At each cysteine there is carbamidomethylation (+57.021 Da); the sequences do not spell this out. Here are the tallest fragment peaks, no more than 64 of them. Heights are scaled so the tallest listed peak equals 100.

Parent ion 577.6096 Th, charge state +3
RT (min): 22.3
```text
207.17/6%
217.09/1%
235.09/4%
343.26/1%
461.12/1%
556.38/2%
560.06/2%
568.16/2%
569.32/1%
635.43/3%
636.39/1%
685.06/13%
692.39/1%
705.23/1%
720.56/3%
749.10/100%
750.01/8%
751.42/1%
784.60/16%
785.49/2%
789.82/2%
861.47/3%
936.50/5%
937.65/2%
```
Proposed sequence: YAGAVRSCDDIQTFK (0.99)
Mods: only the fixed ones; Calculated mass: 1729.8094 Da; Mass error: -1.4 ppm; Explained intensity: 79%; From protein: Glutamine synthetase (glnA, P12425); Protein's organism: Bacillus subtilis; Neutral mass: 1729.807 Da; Residues whose order the peaks leave open: R6-K15
Interpreted peaks:
a2 207.17
b2 235.09
y10²⁺ 635.43
y11²⁺ 685.06
y12²⁺ 720.56
y13²⁺ 749.10
y14²⁺ 784.60

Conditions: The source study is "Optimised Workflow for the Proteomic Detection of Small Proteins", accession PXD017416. Taxonomy: Bacillus subtilis subsp. subtilis str. 168. Sample conditions: strain: 168 trp+; material: cells (intracellular proteins); extract: Lys-C digest; method: LTQ Orbitrap Elite, CID. These are CID spectra. Fragment m/z values are accurate only to about 0.5.